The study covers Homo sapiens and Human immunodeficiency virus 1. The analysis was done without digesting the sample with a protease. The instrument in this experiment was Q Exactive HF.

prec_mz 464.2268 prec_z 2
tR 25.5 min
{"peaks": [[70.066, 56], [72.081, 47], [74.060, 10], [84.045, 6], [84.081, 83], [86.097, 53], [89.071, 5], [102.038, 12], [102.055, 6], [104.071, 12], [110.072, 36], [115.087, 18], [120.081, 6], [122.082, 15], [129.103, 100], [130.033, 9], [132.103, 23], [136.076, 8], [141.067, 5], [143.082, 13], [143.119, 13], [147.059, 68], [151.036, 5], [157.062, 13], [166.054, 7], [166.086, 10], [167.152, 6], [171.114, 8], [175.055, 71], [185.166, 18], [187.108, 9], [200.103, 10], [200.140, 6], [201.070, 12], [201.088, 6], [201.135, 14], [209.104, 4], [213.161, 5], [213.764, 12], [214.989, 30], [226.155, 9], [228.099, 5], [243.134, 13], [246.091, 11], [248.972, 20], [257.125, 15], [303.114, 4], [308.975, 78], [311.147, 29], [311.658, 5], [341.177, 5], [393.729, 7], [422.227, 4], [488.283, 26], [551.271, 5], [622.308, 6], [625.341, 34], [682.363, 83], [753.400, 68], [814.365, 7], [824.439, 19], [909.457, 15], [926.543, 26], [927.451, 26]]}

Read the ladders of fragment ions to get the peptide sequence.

The precursor at m/z 464.2268, charge 2+, has a neutral mass of 926.439 Da.

Reading the y ions from the C-terminus, with water plus a proton (19.018) as the start:
y1 132.103: +113.085 = L/I
y ion 488.283: +356.180 = an unassigned stretch
y ion 625.341: +137.058 = H
y ion 682.363: +57.022 = G
y ion 753.400: +71.037 = A
y ion 824.439: +71.039 = A
Last y ion to MH+: 103.01 = C

Take a proton (1.007) as the start and read the b series from the N-terminus:
b2 175.055: +174.048 = possibly A + C, or S + S
b3 246.091: +71.036 = A
b4 303.114: +57.023 = G

Putting the steps together: CAAGH(356.180 Da)L. This is not a full sequence. Any L could be I.

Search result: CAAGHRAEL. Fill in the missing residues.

- RAE: calculated 356.181, observed 356.180
Its calculated mass is 926.439 Da, and the precursor gives 926.439.

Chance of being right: 99%
Ions assigned: 132.103 (y1); 488.283 (y4); 625.341 (y5); 682.363 (y6); 753.400 (y7); 824.439 (y8); 175.055 (b2); 246.091 (b3); 303.114 (b4); 243.134 (y2-H2O); 147.059 (a2); 927.451 (prec); 200.103 (internal AAG); 422.227 (internal AGHR); 84.045 (Imm-E-H2O); 86.097 (Imm-L/I); 102.055 (Imm-E); 110.072 (Imm-H)